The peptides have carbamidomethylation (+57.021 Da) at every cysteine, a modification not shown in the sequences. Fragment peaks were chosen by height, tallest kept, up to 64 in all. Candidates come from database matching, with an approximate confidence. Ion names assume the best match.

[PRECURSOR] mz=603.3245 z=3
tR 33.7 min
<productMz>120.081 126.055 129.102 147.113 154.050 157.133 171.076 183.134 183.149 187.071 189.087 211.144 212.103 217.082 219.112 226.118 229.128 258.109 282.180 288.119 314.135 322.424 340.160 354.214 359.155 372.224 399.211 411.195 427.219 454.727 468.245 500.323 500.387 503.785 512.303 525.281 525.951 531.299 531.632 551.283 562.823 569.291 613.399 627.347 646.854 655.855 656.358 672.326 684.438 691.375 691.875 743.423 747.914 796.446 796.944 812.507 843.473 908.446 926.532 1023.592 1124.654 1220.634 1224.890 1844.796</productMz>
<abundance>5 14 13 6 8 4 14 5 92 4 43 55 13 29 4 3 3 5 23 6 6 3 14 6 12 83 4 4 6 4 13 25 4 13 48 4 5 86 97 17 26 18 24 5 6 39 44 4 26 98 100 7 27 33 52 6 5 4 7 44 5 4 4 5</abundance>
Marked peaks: y1+ at 147.113 | y4+ at 372.224 | y5+ at 500.323 | y6+ at 613.399 | y7+ at 684.438 | y8+ at 812.507 | y9+ at 926.532 | y10+ at 1023.592 | y10++ at 512.303 | y11+ at 1124.654 | y11++ at 562.823 | y12++ at 627.347 | y13++ at 655.855 | y14++ at 691.375 | y15++ at 747.914 | y16++ at 796.446 | y16+++ at 531.299 | b2+ at 217.082 | b3+ at 314.135 | b4+ at 427.219 | y1-H2O+ at 129.102 | y4-H2O+ at 354.214 | y10-NH3++ at 503.785 | y13-H2O++ at 646.854 | a2+ at 189.087 | int(PL-CO) at 183.149 | int(GE) at 187.071 | int(PL) at 211.144 | int(PN) at 212.103 | int(PGA) at 226.118 | int(AGE) at 258.109 | int(PLA) at 282.180 | int(GET) at 288.119 | int(PNQ) at 340.160 | int(AGET) at 359.155 | int(PLAGE) at 468.245 | int(PLAGET) at 569.291 | y16+++ M+1 at 531.632 | y13++ M+1 at 656.358 | y14++ M+1 at 691.875 | y16++ M+1 at 796.944
Peptide call: SEPLAGETPNQALKPGAK - near certain, 99%
Modifications: none; Elemental formula: C78H130N22O27; Calculated monoisotopic mass: 1806.9476 Da; Source protein: DNA excision repair protein ERCC-1 (ERCC1, P07992); Species: Homo sapiens; Residues whose order the peaks leave open: S1-E2, P15-A17

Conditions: Sample source (organism): Homo sapiens. Tandem mass spectra were obtained by HCD.